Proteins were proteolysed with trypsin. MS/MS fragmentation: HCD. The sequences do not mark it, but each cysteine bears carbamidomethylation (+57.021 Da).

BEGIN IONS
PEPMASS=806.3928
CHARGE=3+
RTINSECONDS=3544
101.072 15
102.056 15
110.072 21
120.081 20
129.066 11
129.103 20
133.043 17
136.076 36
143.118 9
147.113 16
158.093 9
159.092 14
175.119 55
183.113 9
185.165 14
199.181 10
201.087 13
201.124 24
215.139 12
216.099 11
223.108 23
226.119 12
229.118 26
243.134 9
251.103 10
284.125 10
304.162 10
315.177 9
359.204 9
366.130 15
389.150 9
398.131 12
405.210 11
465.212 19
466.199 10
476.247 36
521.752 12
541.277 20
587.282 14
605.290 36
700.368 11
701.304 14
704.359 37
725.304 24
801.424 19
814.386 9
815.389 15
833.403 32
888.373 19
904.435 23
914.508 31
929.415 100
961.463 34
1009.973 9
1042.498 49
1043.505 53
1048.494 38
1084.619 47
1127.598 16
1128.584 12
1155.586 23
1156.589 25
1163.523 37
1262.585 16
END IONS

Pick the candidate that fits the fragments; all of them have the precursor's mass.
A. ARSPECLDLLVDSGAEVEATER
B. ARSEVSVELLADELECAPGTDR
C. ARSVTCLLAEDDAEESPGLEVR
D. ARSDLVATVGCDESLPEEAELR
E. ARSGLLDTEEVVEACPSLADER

Candidate A: ARSPECLDLLVDSGAEVEATER.

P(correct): 99%
Fragment annotation:
y1: 175.119
y2: 304.162
y3: 405.210
y4: 476.247
y5: 605.290
y6: 704.359
y7: 833.403
y8: 904.435
y9: 961.463
y10: 1048.494
y11: 1163.523
y12: 1262.585
b3: 315.177
b3²⁺: 158.093
b5: 541.277
b6: 701.304
b7: 814.386
b8: 929.415
b8²⁺: 465.212
b9: 1042.498
b9²⁺: 521.752
b10: 1155.586
y5-H2O: 587.282
y7-H2O: 815.389
internal GA-CO: 101.072
internal GA: 129.066
internal AE: 201.087
internal LD-CO: 201.124
internal SGA: 216.099
internal LD: 229.118
internal CLD: 389.150
Imm-E: 102.056
Imm-C(cam): 133.043
b9+i: 1043.505
b10+i: 1156.589